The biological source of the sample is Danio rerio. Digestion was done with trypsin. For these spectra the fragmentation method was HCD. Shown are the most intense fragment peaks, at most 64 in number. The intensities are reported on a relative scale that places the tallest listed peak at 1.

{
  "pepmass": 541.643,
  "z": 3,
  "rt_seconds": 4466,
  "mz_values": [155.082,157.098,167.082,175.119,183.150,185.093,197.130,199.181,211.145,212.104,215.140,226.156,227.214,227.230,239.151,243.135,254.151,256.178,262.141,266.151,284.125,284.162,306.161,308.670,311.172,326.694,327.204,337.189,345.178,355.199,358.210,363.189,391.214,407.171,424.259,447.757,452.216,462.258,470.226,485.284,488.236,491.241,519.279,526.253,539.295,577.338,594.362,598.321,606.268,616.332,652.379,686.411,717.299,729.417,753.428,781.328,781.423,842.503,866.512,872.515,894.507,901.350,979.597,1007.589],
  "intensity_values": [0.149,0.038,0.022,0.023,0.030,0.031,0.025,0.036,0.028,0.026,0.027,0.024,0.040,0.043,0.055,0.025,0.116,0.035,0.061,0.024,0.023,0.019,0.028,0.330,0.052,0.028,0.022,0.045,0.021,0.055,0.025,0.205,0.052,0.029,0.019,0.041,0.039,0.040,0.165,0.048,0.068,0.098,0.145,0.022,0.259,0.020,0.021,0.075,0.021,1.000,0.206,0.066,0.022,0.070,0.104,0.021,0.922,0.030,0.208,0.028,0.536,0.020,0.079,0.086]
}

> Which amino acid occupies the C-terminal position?
K (lysine).

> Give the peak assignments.
262.141 [y2 +DK], 363.189 [y3 +T], 462.258 [y4 +V], 519.279 [y5 +G], 616.332 [y6 +P], 308.670 [y6^2+], 729.417 [y7 +I], 842.503 [y8 +L], 256.178 [b2 +VR], 539.295 [b5 +PAD], 652.379 [b6 +L], 326.694 [b6^2+], 781.423 [b7 +E], 391.214 [b7^2+], 894.507 [b8 +L], 447.757 [b8^2+], 1007.589 [b9 +I], 345.178 [y3-H2O], 598.321 [y6-H2O], 753.428 [y14-H2O^2+], 239.151 [b2-NH3], 866.512 [a8], 979.597 [a9], 155.082 [int PG], 157.098 [int GV], 183.150 [int IP-CO], 211.145 [int IP], 215.140 [int LE-CO], 243.135 [int LE], 254.151 [int PGV], 284.125 [int PAD], 355.199 [int PGVT], 470.226 [int PGVTD], 526.253 [int PADLE]

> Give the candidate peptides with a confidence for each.
VRPADLELIPGVTDK (almost certain)

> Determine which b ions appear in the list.
b2, b5, b6, b7, b8 and b9.

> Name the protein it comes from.
Protein angel homolog 1 (angel1, A0A8M9Q6S3), residues 538 to 552.

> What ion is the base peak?
The m/z 616.332 peak is y6, meaning the last 6 residues (PGVTDK), charge 1+.